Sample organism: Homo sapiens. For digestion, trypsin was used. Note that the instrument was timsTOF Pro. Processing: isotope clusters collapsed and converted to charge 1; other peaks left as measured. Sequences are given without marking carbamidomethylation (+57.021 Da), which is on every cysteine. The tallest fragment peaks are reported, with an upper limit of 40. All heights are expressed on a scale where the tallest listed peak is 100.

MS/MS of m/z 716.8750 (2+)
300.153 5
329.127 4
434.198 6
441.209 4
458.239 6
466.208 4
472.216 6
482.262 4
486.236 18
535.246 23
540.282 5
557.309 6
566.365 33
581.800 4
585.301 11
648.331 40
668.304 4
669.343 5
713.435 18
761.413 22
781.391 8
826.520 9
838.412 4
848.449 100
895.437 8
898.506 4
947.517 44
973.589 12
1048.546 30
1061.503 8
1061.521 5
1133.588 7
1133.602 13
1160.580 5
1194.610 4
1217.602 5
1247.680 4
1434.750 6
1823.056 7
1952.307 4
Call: no confident match